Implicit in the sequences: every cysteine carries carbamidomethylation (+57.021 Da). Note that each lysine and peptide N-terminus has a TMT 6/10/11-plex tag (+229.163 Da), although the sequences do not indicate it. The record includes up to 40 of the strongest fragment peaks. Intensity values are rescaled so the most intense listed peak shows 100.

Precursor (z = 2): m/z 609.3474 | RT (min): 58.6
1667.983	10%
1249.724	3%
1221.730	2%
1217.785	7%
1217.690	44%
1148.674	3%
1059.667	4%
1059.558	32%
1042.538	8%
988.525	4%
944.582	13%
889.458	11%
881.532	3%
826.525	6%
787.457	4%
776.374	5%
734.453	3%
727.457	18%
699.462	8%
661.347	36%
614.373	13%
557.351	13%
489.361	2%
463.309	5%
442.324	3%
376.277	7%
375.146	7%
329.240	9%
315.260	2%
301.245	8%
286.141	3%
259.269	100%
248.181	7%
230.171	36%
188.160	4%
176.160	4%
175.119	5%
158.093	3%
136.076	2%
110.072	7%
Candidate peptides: {"VLDGLVCGR": 0.99}
Modifications: only the fixed ones; Calculated monoisotopic mass: 1216.6801 Da; Share of listed intensity explained: 49%; Bonds covered: 7 of 8; Precursor neutral mass: 1216.680 Da; Residues the ladder does not order: C7-G8
Ions assigned: y1 +R = 175.119 | y6 = 661.347 | y7 +D = 776.374 | y8 +L = 889.458 | b1 +V = 329.240 | b2 +L = 442.324 | b3 +D = 557.351 | b4 +G = 614.373 | b5 +L = 727.457 | b6 +V = 826.525 | y1-NH3 = 158.093 | y3-NH3 = 375.146 | a1 = 301.245 | a5 = 699.462 | precursor = 1217.690 | int. LDG = 286.141 | cleaved tag = 230.171
Another precursor seems to contribute: EKLDFGTISK (3+), giving y1 = 376.277 | y2 = 463.309 | y6 = 881.532 | b4 = 944.582 | b6 = 1148.674 | b7 = 1249.724

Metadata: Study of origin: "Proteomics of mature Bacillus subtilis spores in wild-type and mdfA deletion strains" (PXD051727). Derived from Bacillus subtilis PY79. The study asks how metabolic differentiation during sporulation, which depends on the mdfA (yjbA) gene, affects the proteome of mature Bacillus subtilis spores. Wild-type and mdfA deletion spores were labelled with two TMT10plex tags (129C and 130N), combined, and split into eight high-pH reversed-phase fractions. The sample: strain: PY79; material: mature spores; extract: high pH reversed-phase peptide fraction; fraction: 5. Peptides were generated by digestion with trypsin. Which instrument? Orbitrap Fusion.